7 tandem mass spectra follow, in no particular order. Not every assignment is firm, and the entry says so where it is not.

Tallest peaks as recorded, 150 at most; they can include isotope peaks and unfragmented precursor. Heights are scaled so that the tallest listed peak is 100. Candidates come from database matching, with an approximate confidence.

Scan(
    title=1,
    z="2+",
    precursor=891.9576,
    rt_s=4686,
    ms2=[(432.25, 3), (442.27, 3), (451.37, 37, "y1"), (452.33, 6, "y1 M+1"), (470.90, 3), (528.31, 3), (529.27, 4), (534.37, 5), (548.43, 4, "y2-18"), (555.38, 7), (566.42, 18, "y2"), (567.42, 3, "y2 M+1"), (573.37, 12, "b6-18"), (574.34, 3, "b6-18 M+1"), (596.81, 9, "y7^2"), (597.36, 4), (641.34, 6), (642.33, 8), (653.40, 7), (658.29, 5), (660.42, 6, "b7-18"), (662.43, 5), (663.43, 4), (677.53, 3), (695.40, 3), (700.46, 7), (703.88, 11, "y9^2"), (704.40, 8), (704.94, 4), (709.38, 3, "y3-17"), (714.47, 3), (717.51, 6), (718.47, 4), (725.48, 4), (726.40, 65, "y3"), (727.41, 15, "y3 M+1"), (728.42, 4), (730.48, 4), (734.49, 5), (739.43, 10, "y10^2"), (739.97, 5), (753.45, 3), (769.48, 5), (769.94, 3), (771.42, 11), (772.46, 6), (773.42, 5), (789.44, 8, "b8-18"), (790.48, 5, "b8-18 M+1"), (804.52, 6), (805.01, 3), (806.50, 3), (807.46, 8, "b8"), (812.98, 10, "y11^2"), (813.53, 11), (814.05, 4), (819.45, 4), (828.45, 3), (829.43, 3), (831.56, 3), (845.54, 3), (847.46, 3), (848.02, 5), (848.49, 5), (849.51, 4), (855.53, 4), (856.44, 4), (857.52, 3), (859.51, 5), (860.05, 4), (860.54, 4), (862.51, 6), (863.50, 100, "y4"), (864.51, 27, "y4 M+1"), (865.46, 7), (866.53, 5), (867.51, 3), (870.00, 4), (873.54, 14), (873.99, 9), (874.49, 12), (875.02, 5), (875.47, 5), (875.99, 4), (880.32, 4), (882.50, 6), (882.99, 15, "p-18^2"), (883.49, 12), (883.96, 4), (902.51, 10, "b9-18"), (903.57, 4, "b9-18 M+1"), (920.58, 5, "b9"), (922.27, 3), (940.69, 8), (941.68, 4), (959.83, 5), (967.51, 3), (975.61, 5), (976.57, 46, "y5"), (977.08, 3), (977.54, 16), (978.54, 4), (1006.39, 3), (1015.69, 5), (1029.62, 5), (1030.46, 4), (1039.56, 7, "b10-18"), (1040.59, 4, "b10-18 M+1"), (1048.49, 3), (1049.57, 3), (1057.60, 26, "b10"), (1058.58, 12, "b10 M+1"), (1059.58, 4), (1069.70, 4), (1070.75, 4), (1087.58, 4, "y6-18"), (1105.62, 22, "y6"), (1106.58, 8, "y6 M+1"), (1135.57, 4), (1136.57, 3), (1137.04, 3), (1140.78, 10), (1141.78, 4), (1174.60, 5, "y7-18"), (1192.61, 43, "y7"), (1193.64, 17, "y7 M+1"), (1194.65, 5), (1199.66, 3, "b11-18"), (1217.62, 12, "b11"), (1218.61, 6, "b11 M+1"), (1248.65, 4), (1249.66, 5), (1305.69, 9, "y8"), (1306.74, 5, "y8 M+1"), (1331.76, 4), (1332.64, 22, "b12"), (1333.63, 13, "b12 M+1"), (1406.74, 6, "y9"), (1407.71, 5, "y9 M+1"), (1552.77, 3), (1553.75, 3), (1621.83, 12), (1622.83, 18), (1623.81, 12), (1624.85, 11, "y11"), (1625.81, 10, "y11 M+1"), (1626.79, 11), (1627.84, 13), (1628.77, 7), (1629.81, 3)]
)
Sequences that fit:
  GTFATLSELHC[Carbamidomethyl]DK[TMTpro] [0.99]
PTMs: carbamidomethylation on C11 and a TMTpro tag on K13; Error: +3.6 ppm; Stretches of unproven order: G1-T2

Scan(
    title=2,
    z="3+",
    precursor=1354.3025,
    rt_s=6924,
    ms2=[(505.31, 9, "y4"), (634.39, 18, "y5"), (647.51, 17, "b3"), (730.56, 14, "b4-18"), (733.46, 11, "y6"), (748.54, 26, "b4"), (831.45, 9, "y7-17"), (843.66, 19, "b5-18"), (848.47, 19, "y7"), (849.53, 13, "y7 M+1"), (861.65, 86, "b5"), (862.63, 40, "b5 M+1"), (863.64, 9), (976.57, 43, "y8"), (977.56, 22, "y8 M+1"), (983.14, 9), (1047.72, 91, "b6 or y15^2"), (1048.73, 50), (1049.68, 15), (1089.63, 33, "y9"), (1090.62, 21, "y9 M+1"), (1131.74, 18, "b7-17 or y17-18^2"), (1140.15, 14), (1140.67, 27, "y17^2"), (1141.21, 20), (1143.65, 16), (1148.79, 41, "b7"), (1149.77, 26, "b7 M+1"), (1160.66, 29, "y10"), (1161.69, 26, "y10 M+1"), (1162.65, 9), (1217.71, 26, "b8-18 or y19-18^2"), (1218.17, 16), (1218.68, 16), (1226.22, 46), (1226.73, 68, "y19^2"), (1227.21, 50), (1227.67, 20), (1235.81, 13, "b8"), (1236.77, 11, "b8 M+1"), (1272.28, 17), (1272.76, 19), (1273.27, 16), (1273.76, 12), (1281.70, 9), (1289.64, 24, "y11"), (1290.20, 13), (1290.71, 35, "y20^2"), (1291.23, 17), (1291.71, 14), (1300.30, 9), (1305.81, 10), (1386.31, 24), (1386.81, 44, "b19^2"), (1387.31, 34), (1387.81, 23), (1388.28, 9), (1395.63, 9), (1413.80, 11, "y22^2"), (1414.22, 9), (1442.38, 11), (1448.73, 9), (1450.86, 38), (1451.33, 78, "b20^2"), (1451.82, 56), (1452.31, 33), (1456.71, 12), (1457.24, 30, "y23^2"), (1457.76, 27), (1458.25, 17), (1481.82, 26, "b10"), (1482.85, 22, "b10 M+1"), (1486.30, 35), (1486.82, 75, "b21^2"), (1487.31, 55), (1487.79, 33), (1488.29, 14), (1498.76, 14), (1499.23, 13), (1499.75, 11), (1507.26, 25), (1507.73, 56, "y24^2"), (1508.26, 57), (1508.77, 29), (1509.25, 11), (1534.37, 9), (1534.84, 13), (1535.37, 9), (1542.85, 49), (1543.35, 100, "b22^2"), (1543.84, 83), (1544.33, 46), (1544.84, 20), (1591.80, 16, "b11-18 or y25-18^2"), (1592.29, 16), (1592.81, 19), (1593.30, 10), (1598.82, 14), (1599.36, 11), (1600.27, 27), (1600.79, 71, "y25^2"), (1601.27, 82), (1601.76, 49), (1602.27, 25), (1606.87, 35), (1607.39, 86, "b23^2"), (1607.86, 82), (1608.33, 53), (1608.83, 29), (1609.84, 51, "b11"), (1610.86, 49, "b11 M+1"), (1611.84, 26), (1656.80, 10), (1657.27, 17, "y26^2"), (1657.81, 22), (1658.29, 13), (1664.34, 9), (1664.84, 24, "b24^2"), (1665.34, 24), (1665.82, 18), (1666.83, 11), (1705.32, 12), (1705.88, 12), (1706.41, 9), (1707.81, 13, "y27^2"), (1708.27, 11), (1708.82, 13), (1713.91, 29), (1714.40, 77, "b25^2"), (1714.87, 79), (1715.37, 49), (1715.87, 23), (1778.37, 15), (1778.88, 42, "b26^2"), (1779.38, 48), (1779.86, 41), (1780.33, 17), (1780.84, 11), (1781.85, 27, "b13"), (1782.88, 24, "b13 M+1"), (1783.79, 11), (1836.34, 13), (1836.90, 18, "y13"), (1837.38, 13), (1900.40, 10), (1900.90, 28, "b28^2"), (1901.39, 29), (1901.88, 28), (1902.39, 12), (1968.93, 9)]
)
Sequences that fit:
  [TMTpro]-DNLTLWTSDMQGDGEEQN[Deamidated]K[TMTpro]EALQDVEDENQ [0.45]
  [TMTpro]-DNLTLWTSDMQGDGEEQ[Deamidated]NK[TMTpro]EALQDVEDENQ [0.25]
  [TMTpro]-DNLTLWTSDMQ[Deamidated]GDGEEQNK[TMTpro]EALQDVEDENQ [0.10]
  [TMTpro]-DNLTLWTSDMQGDGEEQNK[TMTpro]EALQ[Deamidated]DVEDENQ [0.10]
The site of the modification is ambiguous.

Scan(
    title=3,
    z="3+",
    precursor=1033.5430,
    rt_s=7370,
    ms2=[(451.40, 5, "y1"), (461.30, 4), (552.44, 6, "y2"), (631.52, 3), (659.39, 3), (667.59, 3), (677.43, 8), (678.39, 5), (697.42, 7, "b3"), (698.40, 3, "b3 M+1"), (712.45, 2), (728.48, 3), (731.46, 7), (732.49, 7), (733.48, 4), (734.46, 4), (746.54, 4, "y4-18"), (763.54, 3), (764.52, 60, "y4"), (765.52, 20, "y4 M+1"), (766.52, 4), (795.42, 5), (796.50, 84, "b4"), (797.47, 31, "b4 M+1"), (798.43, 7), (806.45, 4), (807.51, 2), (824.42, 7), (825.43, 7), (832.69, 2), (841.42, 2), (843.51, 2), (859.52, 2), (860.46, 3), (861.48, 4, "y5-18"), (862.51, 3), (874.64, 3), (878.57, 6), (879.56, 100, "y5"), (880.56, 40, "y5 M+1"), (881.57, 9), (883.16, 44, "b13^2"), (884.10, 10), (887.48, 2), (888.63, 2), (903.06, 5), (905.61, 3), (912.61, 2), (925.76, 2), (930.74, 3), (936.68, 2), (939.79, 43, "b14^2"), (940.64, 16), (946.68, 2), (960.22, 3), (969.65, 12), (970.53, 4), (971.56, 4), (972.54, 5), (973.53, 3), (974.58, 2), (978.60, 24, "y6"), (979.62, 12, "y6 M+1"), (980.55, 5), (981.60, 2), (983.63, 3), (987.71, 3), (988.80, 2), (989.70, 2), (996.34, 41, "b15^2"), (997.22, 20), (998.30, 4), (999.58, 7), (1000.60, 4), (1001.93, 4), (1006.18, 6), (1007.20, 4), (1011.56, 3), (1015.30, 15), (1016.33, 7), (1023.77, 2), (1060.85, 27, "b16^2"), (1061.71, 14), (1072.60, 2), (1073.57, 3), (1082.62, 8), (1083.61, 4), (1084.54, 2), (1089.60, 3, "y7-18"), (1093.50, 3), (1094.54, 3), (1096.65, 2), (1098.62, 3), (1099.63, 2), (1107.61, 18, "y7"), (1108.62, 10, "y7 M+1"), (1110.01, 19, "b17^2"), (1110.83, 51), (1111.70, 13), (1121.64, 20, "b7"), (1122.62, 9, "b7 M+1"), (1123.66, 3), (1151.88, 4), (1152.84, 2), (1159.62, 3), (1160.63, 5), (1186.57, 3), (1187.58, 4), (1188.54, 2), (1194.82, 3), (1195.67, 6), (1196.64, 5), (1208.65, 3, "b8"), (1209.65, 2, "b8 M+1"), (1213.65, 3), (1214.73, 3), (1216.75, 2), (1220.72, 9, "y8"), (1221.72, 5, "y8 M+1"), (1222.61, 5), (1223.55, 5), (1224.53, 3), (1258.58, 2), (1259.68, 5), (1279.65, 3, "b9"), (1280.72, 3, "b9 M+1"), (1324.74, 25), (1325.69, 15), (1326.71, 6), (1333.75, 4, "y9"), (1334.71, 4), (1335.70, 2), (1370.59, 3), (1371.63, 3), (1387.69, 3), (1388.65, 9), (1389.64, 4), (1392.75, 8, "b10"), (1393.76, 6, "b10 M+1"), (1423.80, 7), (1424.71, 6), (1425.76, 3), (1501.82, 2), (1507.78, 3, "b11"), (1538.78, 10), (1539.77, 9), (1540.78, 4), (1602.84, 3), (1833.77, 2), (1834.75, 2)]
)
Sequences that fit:
  [TMTpro]-DNYVPEVSALDQEIIEVDPDTK[TMTpro] via the M+1 peak [0.70]
  [TMTpro]-DNYVPEVSALDQ[Deamidated]EIIEVDPDTK[TMTpro] [0.15]
A deamidated peptide is hard to tell from a heavier isotope of the unmodified one.

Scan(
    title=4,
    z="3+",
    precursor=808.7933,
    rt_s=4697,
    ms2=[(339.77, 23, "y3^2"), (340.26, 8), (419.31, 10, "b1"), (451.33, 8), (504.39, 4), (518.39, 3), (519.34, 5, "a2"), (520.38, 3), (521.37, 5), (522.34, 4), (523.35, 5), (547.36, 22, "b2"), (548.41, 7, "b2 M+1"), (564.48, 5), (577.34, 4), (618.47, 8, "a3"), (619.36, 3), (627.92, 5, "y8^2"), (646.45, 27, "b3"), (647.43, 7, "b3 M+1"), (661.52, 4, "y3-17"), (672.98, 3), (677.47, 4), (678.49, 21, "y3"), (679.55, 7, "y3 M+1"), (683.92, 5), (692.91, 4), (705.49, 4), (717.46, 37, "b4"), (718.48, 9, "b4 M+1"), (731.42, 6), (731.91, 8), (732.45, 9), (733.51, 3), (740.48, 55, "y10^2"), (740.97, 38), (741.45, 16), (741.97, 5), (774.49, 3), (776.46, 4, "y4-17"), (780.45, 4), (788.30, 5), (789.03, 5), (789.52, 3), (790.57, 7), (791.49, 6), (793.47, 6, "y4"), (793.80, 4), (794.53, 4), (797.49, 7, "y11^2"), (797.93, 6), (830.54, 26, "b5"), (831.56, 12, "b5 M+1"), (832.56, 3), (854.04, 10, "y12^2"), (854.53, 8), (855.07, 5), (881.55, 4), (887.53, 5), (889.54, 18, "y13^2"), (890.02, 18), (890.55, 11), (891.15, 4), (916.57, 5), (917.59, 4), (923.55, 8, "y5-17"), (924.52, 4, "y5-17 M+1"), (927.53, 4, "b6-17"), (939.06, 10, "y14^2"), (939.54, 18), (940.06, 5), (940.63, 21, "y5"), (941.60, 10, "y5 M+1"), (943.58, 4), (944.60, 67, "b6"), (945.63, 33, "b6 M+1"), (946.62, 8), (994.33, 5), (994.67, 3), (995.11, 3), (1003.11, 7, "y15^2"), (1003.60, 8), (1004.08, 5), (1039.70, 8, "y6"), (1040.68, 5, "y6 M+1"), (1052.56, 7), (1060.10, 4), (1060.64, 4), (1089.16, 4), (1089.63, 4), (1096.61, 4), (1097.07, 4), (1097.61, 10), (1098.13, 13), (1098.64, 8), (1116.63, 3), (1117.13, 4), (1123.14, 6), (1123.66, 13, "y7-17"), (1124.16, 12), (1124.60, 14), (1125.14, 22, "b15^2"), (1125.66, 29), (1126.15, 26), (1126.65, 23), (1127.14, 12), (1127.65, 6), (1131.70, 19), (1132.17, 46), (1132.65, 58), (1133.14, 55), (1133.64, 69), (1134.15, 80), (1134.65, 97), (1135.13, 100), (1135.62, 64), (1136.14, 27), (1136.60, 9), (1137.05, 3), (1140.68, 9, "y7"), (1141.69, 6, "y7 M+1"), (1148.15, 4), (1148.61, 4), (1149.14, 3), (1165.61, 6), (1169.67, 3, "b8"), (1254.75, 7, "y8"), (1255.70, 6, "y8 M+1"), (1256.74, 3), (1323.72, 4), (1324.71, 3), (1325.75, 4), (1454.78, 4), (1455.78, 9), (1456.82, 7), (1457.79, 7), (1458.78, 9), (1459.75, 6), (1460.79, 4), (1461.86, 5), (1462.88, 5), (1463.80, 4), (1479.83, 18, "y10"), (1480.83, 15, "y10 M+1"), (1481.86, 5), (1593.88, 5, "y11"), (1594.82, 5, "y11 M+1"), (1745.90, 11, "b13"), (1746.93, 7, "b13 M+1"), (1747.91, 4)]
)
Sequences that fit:
  [TMTpro]-NQVALNPQNTVFDAK[TMTpro]R via the M+1 peak [0.90]
PTMs: a TMTpro tag on the N-terminus and a TMTpro tag on K15; Stretches of unproven order: P7-Q8, A14-K15

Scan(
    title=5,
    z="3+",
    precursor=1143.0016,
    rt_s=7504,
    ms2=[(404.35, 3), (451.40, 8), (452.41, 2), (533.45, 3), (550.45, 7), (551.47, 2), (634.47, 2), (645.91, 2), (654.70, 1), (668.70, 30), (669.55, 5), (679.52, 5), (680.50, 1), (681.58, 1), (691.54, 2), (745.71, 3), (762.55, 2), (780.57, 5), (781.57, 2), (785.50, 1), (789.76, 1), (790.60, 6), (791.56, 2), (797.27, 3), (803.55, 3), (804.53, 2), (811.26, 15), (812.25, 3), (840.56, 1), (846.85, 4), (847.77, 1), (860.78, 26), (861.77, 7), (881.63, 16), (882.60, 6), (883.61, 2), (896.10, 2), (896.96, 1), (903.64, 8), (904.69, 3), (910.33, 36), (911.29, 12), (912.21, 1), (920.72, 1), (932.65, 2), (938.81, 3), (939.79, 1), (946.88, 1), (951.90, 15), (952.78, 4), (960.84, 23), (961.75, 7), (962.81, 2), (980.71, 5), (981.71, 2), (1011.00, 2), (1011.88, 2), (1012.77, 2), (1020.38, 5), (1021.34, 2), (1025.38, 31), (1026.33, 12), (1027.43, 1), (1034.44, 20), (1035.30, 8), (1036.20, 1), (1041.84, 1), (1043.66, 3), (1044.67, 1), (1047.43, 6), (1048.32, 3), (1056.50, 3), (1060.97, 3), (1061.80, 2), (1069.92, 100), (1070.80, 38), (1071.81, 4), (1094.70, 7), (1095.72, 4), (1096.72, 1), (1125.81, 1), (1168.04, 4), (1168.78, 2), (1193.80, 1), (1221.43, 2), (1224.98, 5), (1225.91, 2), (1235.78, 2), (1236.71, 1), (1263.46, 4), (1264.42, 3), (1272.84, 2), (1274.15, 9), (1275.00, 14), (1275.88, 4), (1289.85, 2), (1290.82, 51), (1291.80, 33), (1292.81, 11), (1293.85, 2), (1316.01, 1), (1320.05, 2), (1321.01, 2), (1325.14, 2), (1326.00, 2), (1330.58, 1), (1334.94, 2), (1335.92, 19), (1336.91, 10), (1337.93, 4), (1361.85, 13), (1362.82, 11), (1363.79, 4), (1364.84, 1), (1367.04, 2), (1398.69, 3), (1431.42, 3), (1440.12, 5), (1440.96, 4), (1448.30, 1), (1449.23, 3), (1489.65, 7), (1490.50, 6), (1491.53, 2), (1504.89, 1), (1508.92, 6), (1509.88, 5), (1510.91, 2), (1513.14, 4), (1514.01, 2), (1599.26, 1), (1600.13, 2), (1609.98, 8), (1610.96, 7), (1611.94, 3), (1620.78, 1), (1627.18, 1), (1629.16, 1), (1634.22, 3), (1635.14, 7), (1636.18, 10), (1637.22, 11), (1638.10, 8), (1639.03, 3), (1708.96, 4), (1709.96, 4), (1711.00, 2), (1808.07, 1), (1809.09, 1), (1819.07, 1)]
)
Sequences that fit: unidentified

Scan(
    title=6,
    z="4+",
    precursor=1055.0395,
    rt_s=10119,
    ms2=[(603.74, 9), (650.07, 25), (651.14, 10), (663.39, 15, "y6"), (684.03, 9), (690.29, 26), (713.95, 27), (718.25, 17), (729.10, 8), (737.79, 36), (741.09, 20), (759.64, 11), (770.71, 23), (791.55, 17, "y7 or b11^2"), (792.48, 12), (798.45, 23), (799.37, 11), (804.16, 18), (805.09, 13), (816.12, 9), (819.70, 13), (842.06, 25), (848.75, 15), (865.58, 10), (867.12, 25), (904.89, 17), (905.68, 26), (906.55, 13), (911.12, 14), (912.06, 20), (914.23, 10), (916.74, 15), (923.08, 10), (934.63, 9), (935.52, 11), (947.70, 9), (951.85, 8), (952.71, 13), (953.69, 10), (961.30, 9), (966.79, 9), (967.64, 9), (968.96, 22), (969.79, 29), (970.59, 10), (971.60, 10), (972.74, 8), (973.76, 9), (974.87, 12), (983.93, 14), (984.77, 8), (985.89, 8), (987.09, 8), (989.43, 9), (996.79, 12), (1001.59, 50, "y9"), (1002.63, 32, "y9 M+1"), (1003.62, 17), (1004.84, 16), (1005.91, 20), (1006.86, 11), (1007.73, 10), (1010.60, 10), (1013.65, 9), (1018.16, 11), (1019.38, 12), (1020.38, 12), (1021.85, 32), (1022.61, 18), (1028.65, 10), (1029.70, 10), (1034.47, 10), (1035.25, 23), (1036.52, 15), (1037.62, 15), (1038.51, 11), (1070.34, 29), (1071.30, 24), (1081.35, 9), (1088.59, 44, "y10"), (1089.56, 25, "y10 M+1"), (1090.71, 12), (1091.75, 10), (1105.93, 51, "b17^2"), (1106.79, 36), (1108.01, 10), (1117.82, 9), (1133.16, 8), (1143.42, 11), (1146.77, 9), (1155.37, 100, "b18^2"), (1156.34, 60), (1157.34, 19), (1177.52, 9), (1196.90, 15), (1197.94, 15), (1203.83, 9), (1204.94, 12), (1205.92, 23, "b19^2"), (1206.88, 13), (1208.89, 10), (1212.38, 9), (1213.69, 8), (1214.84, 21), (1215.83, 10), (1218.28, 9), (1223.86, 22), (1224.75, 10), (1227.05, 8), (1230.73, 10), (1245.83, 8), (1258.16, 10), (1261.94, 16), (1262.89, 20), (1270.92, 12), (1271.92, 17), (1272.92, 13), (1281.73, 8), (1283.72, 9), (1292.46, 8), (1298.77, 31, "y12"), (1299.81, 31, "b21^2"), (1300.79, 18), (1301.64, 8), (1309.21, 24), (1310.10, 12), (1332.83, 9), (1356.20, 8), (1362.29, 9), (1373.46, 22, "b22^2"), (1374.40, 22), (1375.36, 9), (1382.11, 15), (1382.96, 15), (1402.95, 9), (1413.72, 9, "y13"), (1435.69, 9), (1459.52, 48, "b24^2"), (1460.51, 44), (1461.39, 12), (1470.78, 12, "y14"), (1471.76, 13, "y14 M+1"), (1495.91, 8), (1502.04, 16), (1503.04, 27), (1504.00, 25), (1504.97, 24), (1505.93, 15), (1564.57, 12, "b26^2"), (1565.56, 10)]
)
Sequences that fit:
  [TMTpro]-QTIAHQQQQLTNLQMAAVTMGFGDPLSPLQSMAAQR via the M+2 peak [0.45]
  [TMTpro]-QTIAHQQQQLTN[Deamidated]LQMAAVTMGFGDPLSPLQSMAAQR via the M+1 peak [0.25]
  [TMTpro]-QTIAHQQQ[Deamidated]QLTNLQMAAVTMGFGDPLSPLQSMAAQR via the M+1 peak [0.05]
  [TMTpro]-QTIAHQQ[Deamidated]QQLTNLQMAAVTMGFGDPLSPLQSMAAQR via the M+1 peak [0.05]
A deamidated peptide is hard to tell from a heavier isotope of the unmodified one.

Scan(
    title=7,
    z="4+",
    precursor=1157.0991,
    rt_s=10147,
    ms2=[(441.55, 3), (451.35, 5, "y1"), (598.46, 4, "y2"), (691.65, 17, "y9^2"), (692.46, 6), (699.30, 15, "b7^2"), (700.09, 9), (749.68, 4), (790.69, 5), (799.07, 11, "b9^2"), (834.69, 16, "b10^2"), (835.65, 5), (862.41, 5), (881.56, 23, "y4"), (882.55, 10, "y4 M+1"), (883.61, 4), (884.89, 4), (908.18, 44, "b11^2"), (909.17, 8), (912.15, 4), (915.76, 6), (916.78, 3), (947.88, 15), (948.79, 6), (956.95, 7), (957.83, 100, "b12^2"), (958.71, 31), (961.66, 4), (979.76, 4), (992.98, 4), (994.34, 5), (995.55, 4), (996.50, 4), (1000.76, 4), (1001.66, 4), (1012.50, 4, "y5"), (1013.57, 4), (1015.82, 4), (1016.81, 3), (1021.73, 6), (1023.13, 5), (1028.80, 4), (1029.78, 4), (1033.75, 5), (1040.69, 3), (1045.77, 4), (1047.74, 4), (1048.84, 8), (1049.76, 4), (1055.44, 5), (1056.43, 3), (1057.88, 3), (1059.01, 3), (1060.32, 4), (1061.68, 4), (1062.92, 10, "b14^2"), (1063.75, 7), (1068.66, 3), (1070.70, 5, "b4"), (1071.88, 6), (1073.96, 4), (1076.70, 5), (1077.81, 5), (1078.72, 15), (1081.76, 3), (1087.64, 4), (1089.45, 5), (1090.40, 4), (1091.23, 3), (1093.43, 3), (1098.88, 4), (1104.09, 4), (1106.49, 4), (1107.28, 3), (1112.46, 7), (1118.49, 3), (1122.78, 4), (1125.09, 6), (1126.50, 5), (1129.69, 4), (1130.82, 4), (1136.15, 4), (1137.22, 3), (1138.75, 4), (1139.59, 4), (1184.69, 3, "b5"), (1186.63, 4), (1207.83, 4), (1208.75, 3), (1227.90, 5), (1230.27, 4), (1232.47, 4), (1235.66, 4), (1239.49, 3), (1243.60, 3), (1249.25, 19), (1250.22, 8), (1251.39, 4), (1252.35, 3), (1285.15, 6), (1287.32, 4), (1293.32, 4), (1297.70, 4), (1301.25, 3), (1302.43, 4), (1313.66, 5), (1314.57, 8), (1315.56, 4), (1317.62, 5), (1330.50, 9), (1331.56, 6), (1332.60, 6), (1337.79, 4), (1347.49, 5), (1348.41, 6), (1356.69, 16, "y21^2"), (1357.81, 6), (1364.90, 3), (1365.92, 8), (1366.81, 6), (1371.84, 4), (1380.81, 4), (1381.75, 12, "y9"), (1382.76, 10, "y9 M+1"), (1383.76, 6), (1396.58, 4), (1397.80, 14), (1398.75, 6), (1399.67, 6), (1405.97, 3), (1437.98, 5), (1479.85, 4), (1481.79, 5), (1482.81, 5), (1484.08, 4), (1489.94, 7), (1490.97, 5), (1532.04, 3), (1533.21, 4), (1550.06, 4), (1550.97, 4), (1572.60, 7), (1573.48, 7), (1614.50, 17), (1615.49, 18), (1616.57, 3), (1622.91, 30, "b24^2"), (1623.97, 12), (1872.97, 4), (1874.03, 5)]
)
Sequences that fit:
  [TMTpro]-K[TMTpro]IGYNPDTVAFVPISGWN[Deamidated]GDNM[Oxidation]LEPSANMPWFK[TMTpro] [0.70]
  [TMTpro]-K[TMTpro]IGYNPDTVAFVPISGWN[Deamidated]GDNMLEPSANM[Oxidation]PWFK[TMTpro] [0.05]
The site of the modification is ambiguous.

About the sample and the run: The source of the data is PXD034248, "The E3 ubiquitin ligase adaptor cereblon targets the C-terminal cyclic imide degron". The biological source of the sample is Homo sapiens. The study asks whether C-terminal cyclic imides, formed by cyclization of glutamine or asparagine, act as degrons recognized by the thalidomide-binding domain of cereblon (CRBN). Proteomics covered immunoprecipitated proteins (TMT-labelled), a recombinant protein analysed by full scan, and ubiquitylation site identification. The digesting enzyme was trypsin. The experiment used CID for fragmentation. The fragment scans are low resolution (about ±0.5 m/z).